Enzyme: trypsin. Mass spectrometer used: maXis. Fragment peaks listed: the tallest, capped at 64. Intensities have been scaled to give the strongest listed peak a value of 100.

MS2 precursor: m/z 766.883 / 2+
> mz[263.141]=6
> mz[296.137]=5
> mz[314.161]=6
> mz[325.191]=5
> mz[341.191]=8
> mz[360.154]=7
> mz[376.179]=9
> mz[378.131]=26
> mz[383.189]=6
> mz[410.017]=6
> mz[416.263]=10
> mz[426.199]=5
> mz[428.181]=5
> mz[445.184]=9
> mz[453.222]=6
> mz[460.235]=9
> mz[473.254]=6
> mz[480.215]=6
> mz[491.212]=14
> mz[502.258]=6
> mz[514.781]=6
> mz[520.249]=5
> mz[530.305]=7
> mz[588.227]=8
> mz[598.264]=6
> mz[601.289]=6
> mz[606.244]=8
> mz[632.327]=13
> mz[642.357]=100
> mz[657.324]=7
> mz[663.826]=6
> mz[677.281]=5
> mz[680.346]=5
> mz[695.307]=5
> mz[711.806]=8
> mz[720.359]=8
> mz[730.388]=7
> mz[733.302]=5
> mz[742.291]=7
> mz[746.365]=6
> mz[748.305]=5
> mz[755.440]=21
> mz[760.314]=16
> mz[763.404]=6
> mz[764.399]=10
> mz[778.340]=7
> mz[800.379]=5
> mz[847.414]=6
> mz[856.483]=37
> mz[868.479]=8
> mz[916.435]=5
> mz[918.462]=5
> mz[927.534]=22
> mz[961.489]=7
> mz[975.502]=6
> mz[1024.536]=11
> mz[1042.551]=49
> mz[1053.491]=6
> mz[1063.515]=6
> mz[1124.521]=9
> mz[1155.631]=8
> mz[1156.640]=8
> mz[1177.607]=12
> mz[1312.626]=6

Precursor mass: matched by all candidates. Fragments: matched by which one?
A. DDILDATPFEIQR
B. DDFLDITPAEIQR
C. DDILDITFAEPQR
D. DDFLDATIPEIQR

DDFLDATIPEIQR, option D. How many b and y ions does each candidate match? 1 for A, 7 for B, 0 for C and 12 for D.

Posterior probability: 99%
Assigned peaks: b3 (378.131); y3 (416.263); b4 (491.212); b5-H2O (588.227); b5 (606.244); y5 (642.357); b6 (677.281); y6 (755.440); b7-H2O (760.314); b7 (778.340); y7 (856.483); y8 (927.534); y9-H2O (1024.536); y9 (1042.551); y10 (1155.631); y10 13C (1156.640)